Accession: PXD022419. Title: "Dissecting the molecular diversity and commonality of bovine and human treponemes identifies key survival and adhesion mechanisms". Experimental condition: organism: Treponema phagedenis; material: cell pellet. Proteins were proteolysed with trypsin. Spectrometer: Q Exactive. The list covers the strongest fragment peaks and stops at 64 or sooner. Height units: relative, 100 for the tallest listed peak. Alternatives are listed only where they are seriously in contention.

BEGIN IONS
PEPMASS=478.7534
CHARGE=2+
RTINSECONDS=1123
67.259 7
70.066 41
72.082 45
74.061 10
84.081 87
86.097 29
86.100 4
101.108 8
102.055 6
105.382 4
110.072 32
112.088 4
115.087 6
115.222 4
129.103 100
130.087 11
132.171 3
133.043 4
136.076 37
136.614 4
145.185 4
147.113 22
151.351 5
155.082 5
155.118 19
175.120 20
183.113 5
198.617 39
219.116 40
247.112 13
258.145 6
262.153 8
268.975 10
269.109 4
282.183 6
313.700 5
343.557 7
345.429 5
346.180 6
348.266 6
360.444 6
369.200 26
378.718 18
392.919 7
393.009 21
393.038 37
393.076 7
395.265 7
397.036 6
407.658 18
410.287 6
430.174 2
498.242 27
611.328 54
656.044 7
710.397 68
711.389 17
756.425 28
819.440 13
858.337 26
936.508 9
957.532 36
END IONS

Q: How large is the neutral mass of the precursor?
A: Take the m/z, subtract 1.00728, multiply what remains by 2, and you get 955.492 Da.

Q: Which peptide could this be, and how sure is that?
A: {"M(+15.99)VVLEHGR": "near certain, 99%"}

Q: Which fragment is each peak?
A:
* 710.397 = y6
* 611.328 = y5
* 72.082 = imm V
* 219.116 = a2
* 110.072 = imm H
* 86.097 = imm L/I
* 498.242 = y4
* 369.200 = y3
* 175.120 = y1
* 247.112 = b2
* 395.265 = b4-CH4SO
* 102.055 = imm E
* 282.183 = b3-CH4SO
* 346.180 = b3
* 183.113 = b2-CH4SO
* 112.088 = imm R-NH3

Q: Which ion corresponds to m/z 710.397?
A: m/z 710.397: y6, the last 6 residues (VLEHGR), charge 1+.

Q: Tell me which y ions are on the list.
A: y1, y3, y4, y5 and y6.

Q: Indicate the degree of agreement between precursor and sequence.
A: The theoretical m/z is 478.7527, which gives an error of +1.4 ppm.